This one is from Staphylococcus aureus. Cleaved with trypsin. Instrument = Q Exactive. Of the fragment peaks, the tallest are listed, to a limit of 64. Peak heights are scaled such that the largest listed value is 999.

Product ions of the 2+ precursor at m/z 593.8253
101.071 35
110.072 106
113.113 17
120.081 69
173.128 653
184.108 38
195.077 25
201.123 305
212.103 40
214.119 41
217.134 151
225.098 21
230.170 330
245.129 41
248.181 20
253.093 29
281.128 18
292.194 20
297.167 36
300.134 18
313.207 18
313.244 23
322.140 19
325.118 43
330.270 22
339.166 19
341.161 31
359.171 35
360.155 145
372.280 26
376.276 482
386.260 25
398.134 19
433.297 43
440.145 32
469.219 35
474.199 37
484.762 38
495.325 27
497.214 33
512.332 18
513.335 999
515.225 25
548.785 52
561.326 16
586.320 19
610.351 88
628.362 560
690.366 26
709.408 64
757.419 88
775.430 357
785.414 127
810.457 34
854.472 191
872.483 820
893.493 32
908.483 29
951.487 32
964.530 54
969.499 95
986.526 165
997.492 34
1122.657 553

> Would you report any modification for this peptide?
Yes: a TMT 6/10/11-plex tag on K8.

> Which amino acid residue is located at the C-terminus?
K, that is, lysine.

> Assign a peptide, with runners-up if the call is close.
TVNPFDHK(tmt) (confident)

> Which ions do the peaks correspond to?
513.335 is y2, 872.483 is y5, 173.128 is a2, 628.362 is y3, 376.276 is y1, 775.430 is y4, 230.170 is intact tag, 201.123 is b2, 854.472 is y5-H2O, 986.526 is y6, 217.134 is internal PF-CO, 360.155 is internal PFD, 110.072 is immonium H, 969.499 is y6-NH3, 757.419 is y4-H2O, 610.351 is y3-H2O, 120.081 is immonium F, 214.119 is internal VN, 245.129 is internal PF, 212.103 is internal NP, 484.762 is y6-H2O++, 184.108 is internal NP-CO, 474.199 is internal NPFD, 359.171 is internal NPF, 497.214 is internal PFDH, 253.093 is internal DH, 495.325 is y2-H2O, 225.098 is internal DH-CO

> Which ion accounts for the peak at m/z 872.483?
Peak m/z 872.483 -> y5: the last 5 residues (PFDHK), charge 1+.

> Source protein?
Glutamyl-tRNA(Gln) amidotransferase subunit A (gatA, Q9RF07), residues 141 to 148 (not unique: other genes encoding it, 2).